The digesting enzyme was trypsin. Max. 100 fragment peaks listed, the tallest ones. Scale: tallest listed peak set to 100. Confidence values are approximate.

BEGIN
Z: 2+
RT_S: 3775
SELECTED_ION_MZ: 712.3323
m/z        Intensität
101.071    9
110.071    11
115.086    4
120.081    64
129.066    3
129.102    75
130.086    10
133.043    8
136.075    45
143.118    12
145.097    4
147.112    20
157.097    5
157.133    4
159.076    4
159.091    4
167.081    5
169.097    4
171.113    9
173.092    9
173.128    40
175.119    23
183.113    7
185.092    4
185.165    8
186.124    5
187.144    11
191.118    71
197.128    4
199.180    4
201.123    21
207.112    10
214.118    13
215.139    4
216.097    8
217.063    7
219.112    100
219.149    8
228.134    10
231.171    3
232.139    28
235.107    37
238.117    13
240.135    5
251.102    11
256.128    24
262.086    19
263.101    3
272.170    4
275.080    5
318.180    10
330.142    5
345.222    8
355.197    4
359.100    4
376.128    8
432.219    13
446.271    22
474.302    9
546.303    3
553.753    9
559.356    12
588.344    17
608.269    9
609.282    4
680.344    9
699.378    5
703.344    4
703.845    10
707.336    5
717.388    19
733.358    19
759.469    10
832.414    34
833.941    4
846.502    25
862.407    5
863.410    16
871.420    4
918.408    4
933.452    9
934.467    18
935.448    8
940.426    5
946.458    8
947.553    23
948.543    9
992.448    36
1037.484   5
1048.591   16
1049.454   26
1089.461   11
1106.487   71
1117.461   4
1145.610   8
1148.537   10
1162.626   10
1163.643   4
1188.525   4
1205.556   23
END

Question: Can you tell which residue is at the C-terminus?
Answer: The residue is valine (V).

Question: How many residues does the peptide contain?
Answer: The peptide has 12 residues.

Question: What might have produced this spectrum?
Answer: AFVNC(+57.02)DENSRLV
Estimated confidence: 0.99

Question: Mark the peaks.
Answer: F immonium = 120.081; C(cam) immonium = 133.043; a2 = 191.118; b2 = 219.112; y2 = 231.171; b3 = 318.180; b4 = 432.219; y4 = 474.302; y9^2 = 553.753; y5 = 588.344; y6-H2O = 699.378; y6 = 717.388; y7 = 832.414; y8 = 992.448; y9-NH3 = 1089.461; y9 = 1106.487; y10-NH3 = 1188.525; y10 = 1205.556

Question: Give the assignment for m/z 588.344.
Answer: m/z 588.344 represents y5, namely the last 5 residues (NSRLV), charge 1+.

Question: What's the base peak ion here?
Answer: The peak at m/z 219.112 belongs to b2, i.e. the first 2 residues (AF), charge 1+.